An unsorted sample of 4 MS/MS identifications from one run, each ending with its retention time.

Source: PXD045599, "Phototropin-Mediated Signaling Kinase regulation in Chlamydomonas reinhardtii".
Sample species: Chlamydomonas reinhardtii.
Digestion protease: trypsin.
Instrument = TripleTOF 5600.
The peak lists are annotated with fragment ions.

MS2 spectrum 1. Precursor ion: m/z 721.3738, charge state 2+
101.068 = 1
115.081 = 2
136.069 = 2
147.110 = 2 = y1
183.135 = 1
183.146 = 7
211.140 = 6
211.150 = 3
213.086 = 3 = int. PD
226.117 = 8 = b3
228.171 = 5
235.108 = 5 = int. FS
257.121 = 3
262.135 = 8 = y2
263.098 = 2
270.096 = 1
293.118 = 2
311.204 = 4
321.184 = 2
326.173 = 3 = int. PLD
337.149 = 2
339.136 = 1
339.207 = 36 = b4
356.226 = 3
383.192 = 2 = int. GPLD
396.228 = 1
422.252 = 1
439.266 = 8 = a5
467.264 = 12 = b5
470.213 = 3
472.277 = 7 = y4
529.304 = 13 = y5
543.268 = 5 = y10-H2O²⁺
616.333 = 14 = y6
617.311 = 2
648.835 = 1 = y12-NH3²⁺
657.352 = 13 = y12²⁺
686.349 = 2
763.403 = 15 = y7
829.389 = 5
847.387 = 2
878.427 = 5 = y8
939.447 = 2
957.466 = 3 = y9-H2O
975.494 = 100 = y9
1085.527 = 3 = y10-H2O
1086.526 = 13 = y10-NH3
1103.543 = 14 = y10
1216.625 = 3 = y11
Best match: GAPLQPDFSGPLDK [0.99]
Eluted at 68.2 min

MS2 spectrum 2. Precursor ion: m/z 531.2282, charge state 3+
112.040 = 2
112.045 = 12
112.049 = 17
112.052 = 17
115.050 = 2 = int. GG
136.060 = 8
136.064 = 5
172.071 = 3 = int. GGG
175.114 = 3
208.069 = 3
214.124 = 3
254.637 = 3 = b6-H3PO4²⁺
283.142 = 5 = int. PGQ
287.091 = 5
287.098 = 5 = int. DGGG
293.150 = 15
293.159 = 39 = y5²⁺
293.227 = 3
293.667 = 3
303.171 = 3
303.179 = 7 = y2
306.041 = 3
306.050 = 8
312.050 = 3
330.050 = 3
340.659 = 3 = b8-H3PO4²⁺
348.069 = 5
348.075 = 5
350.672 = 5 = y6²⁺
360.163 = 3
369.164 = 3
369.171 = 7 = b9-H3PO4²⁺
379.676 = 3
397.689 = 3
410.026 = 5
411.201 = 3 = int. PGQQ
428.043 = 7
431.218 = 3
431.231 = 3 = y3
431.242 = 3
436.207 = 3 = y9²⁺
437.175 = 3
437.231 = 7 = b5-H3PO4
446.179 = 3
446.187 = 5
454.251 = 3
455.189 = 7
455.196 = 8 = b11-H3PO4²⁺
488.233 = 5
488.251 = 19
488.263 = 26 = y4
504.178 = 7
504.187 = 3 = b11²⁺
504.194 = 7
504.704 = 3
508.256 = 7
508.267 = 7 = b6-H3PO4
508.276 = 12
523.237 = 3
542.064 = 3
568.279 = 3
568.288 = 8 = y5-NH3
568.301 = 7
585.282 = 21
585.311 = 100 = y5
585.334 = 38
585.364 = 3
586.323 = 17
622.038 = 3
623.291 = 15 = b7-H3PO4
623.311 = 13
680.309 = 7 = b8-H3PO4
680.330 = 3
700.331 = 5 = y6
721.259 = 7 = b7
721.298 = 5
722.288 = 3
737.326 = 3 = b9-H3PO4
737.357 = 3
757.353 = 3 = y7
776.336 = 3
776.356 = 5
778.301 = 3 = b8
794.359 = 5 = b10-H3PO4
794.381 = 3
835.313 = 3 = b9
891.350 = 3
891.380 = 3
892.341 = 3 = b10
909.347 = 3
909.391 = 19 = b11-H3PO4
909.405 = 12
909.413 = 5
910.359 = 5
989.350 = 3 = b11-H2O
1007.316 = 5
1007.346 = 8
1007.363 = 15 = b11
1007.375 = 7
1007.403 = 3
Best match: GRGPS(ph)ADGGGDPGQQR [0.99]
Eluted at 32.6 min

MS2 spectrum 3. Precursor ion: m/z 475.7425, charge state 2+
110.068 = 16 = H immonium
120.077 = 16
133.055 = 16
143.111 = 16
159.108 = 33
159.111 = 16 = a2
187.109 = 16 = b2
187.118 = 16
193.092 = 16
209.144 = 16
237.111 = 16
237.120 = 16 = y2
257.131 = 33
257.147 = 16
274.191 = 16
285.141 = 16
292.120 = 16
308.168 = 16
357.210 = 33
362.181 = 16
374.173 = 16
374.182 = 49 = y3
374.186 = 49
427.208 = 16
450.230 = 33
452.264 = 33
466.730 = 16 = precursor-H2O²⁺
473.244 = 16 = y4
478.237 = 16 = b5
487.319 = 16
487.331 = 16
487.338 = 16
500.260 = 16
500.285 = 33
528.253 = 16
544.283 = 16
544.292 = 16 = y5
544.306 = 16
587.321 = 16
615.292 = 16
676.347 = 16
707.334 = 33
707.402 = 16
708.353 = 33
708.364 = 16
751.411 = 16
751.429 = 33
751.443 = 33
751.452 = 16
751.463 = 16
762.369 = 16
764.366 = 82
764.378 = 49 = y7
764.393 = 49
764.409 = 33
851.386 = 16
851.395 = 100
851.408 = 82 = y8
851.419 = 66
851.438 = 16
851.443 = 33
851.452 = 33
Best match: VSGYAVHFA [0.99]
Eluted at 59.7 min

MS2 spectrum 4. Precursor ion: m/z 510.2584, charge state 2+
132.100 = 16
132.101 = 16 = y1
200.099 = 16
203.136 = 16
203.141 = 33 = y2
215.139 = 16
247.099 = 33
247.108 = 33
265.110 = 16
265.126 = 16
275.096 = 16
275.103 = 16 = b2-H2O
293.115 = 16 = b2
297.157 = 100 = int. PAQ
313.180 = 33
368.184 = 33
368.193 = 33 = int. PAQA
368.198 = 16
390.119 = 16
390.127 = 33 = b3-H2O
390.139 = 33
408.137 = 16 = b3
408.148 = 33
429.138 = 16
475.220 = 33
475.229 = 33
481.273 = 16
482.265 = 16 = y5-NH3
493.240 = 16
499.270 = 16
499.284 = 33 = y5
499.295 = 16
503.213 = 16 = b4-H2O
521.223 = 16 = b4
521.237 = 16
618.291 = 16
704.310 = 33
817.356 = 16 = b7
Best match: EYDIPAQAL [0.99]
Eluted at 71.0 min